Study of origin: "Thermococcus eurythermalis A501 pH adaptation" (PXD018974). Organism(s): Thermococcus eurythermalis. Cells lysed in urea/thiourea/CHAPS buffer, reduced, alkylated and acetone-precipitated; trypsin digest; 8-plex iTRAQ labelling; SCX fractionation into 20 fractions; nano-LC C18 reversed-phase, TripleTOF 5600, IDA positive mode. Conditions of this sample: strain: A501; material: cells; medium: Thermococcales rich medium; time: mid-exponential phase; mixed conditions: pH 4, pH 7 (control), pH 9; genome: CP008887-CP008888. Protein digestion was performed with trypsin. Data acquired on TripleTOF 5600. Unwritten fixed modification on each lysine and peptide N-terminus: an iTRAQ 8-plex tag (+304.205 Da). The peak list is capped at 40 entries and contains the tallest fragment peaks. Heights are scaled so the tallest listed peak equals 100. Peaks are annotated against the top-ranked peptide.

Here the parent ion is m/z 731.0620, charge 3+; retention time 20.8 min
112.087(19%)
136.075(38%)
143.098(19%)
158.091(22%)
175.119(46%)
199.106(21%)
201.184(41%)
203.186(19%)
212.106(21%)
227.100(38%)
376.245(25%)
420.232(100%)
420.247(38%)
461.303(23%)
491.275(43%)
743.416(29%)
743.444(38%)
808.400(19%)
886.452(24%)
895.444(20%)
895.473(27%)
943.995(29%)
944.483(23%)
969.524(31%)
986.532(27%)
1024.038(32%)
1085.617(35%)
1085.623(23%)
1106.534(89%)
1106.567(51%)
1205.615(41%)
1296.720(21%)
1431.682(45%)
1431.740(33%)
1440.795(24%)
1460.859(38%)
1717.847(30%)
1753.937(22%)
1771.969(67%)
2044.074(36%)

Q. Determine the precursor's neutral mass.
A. Computed: 2190.164 Da. Method: (m/z − 1.00728) × 3.

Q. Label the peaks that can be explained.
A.
m/z 112.087: R-NH3 immonium
m/z 136.075: Y immonium
m/z 158.091: y1-NH3
m/z 175.119: y1
m/z 199.106: internal PE-CO
m/z 212.106: internal PN
m/z 227.100: internal PE
m/z 420.232: b1
m/z 420.247: b5-H2O^2
m/z 491.275: b2
m/z 743.444: b4-NH3
m/z 808.400: y7
m/z 886.452: y16^2
m/z 895.473: y8
m/z 969.524: b6-NH3
m/z 986.532: b6
m/z 1085.623: b7
m/z 1106.567: y10
m/z 1205.615: y11
m/z 1296.720: b9
m/z 1431.740: y13
m/z 1440.795: b11
m/z 1717.847: b13
m/z 1753.937: y16-H2O
m/z 1771.969: y16

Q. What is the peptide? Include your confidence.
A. DALRPEVPNSGYNVVTR 0.99

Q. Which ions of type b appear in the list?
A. b1, b2, b6, b7, b9, b11 and b13.